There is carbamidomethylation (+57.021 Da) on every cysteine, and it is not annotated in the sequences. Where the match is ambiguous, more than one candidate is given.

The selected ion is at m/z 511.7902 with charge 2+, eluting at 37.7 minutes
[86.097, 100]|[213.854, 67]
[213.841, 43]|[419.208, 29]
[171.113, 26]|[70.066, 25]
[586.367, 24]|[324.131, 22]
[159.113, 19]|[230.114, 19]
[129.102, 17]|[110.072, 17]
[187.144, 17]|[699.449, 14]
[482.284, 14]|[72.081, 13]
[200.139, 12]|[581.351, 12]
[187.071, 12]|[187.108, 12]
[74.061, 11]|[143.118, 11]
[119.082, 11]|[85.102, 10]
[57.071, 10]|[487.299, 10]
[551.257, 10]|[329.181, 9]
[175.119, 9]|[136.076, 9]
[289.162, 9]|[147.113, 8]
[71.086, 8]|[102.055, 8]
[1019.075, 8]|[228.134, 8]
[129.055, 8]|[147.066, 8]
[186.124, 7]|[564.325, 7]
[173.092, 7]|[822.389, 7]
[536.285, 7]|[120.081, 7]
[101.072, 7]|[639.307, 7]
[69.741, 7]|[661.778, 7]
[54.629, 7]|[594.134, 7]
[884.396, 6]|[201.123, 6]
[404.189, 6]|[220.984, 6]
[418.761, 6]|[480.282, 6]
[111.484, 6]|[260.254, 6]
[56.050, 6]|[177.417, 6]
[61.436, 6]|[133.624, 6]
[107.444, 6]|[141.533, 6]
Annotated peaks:
y1 +R	175.119
y4 +IQA	487.299
y5 +V	586.367
y6 +L	699.449
y7++ +H	418.761
b2 +DA	187.071
b3 +H	324.131
b5 +LV	536.285
b4-H2O	419.208
V immonium	72.081
L/I immonium	86.097
Q immonium	101.072
H immonium	110.072
Sequence: DAHLVIQAR (high)
Elemental formula: C44H75N15O13; Calculated monoisotopic mass: 1021.5669 Da; Intensity explained: 32%; Bonds covered: 5 of 8; Protein: Actin binding protein (CNAG_01375, J9VQ75); Protein positions: 106-114; Order not shown by the fragments: D1-A2, I6-A8

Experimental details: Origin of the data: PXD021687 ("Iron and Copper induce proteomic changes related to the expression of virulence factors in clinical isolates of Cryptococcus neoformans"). Species: Cryptococcus neoformans VNI. Recorded for this sample: strain: clinical isolate 2807 (VNI); material: cytoplasmic protein extract of yeast cells; medium: minimal medium. Protein digestion was performed with trypsin. Instrument of acquisition: Q Exactive HF.